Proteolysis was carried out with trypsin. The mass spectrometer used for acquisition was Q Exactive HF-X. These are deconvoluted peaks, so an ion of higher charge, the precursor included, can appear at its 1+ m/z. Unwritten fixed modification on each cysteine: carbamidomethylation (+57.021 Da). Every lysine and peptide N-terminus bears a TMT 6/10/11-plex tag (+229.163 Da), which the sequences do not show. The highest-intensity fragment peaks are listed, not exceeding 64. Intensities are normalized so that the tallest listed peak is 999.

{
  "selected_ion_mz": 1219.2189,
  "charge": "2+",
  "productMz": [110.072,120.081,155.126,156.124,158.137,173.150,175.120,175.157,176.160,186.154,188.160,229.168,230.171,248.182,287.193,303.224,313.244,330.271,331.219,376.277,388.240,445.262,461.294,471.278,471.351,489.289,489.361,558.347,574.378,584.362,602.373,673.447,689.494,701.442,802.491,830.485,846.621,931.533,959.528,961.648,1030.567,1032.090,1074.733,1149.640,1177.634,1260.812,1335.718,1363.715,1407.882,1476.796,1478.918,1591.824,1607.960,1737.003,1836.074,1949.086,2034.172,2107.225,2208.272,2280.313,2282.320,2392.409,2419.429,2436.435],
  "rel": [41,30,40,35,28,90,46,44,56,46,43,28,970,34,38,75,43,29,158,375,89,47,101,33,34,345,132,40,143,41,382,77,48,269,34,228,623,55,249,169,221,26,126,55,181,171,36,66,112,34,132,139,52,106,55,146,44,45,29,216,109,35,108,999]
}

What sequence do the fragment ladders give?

The 2+ precursor ion, m/z 1219.2189, has neutral mass 2436.423 Da.

Reading the y ions from the C-terminus, with water plus a proton (19.018) as the start:
y1 376.277: +357.259 = K(+229.16)
y2 489.361: +113.084 = L/I
y3 846.621: +357.260 = K(+229.16)
y4 961.648: +115.027 = D
y5 1074.733: +113.085 = L/I
y6 1260.812: +186.079 = W
y7 1407.882: +147.070 = F
y8 1478.918: +71.036 = A
y9 1607.960: +129.042 = E
y10 1737.003: +129.043 = E
y11 1836.074: +99.071 = V
y? 2107.225: +271.151 = an unread stretch
Delta (MH+ - last y): 330.21 = T with the terminal +229.16

b series | from N-terminus | start H+ (1.007):
b1 331.219: +330.212 = T with the terminal +229.16
b2 388.240: +57.021 = G
b3 489.289: +101.049 = T
b4 602.373: +113.084 = L/I
b5 701.442: +99.069 = V
b6 830.485: +129.043 = E
b7 959.528: +129.043 = E
b8 1030.567: +71.039 = A
b9 1177.634: +147.067 = F
b10 1363.715: +186.081 = W
b11 1476.796: +113.081 = L/I
b12 1591.824: +115.028 = D
b13 1949.086: +357.262 = K(+229.16)
Step from the last b ion to MH+ less water: 470.33 = a mass that would fit K(+229.16) + L/I

The matching peptide is TGTLVEEAFWIDKIK; 2436.424 Da is its calculated mass. The masses do not tell L from I, so that choice is not read from the ladders.

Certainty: near certain, 99%
Annotated peaks: 120.081 immonium F, 230.171 whole tag, 303.224 a1, 331.219 b1, 376.277 y1, 388.240 b2, 461.294 a3, 471.278 b3-H2O, 471.351 y2-H2O, 489.289 b3, 489.361 y2, 574.378 a4, 584.362 b4-H2O, 602.373 b4, 673.447 a5, 701.442 b5, 802.491 a6, 830.485 b6, 846.621 y3, 931.533 a7, 959.528 b7, 961.648 y4, 1030.567 b8, 1074.733 y5, 1149.640 a9, 1177.634 b9, 1260.812 y6, 1335.718 a10, 1363.715 b10, 1407.882 y7, 1476.796 b11, 1478.918 y8, 1591.824 b12, 1607.960 y9, 1737.003 y10, 1836.074 y11, 1949.086 b13, 2107.225 y14